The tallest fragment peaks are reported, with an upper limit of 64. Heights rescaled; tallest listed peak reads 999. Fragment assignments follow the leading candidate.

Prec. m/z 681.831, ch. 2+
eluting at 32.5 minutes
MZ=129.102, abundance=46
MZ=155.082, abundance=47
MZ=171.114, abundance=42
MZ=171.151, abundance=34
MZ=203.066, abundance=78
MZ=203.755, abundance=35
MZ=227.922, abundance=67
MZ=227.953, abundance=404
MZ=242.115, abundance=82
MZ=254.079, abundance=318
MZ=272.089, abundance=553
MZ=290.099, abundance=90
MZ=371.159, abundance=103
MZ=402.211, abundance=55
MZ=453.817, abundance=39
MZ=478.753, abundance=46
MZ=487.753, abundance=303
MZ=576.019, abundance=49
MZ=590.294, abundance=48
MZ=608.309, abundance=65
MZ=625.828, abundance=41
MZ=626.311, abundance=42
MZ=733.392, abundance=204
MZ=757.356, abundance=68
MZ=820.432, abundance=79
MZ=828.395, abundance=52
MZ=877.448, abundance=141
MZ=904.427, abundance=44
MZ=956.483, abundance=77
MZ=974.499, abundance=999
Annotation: 733.392 [y7+], 820.432 [y8+ +S], 877.448 [y9+ +G], 974.499 [y10+ +P], 487.753 [y10++], 203.066 [b2+ +DS], 290.099 [b3+ +S], 129.102 [y1-H2O+], 956.483 [y10-H2O+], 478.753 [y10-H2O++], 272.089 [b3-H2O+], 371.159 [b4-H2O+], 155.082 [int PG], 242.115 [int PGS]
Potential peptides:
- DSSVPGSPSSIMAK, probable
Modified residues: none
Molecular formula: C56H95N15O22S
Intensity explained: 67%
Bonds covered: 6 of 13
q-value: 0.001
Species: Heterocephalus glaber
Precursor neutral mass: 1361.647 Da

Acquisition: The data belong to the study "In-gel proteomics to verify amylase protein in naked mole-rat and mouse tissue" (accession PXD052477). The study's record names Mus musculus and Heterocephalus glaber. Recorded for this sample: extract: in-gel tryptic digest. The proteins underwent trypsin digestion. MS2 spectra: HCD, acquired on Orbitrap Exploris 480.